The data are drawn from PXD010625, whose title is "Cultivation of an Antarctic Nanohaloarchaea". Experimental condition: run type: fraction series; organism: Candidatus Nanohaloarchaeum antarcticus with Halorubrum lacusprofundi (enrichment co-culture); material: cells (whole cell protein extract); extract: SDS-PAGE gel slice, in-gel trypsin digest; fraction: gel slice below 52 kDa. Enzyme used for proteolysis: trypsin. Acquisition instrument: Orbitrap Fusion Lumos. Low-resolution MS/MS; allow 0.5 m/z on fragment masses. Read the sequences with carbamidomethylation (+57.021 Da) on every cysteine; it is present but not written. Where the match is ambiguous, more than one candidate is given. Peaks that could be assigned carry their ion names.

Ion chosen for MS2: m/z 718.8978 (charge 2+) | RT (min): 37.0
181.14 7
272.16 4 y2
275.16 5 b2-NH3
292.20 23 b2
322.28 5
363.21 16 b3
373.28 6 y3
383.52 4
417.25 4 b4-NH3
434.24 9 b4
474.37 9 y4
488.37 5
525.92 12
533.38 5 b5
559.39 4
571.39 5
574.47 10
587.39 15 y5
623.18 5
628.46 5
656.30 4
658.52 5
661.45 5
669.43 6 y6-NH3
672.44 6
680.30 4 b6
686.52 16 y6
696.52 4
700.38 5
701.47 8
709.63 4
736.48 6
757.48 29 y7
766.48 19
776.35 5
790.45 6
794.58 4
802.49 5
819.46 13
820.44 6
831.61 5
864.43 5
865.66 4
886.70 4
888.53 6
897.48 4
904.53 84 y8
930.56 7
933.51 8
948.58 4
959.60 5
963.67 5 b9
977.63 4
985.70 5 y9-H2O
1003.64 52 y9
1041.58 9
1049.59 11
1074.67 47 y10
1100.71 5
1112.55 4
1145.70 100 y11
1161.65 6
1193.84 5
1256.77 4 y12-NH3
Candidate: YQAAVFAVLTTPR
ID confidence: 99%
Modified residues: none | Formula: C67H105N17O18 | Matched intensity: 63% | Observed mass: 1435.781 Da | Residues whose order the peaks leave open: Y1-Q2, P12-R13